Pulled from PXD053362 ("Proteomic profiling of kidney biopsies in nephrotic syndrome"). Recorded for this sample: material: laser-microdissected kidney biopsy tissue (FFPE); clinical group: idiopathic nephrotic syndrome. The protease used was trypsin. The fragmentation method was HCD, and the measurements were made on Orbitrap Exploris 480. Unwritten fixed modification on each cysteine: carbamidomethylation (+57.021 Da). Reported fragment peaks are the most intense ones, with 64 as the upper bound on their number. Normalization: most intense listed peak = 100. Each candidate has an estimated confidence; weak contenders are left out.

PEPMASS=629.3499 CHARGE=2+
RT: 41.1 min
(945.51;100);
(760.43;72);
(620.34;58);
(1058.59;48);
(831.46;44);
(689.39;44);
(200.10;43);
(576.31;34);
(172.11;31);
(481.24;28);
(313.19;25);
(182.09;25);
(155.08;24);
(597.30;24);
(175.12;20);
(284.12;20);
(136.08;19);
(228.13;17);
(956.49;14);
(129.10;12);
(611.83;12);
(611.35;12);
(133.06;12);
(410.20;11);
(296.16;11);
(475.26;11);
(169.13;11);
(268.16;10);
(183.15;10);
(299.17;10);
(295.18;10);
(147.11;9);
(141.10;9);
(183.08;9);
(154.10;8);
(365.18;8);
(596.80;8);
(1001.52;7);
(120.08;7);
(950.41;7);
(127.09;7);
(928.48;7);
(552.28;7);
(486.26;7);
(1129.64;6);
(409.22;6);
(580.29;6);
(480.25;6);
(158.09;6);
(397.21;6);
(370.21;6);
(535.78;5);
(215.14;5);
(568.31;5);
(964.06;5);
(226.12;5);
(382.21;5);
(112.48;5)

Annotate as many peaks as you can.
945.51 is y9 | 760.43 is y7 | 620.34 is p-H2O++ | 1058.59 is y10 | 831.46 is y8 | 689.39 is y6 | 200.10 is b2 | 576.31 is y5 | 172.11 is a2 | 481.24 is b5-NH3 | 313.19 is b3 | 182.09 is b2-H2O | 175.12 is y1 | 228.13 is internal-IN | 410.20 is b4-NH3 | 296.16 is b3-NH3 | 475.26 is y4 | 299.17 is internal-AIN | 295.18 is b3-H2O | 183.08 is b2-NH3 | 928.48 is y9-NH3 | 552.28 is b6-NH3 | 1129.64 is y11 | 480.25 is b5-H2O | 158.09 is y1-NH3 | 370.21 is internal-AINA | 215.14 is internal-LT

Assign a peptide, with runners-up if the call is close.
1) QAINAALTQATR | 99%

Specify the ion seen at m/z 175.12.
m/z 175.12 is identified as y1, representing the last residue (R), charge 1+.

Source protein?
Cadherin-related family member 2 (CDHR2, Q9BYE9), residues 1065 to 1076.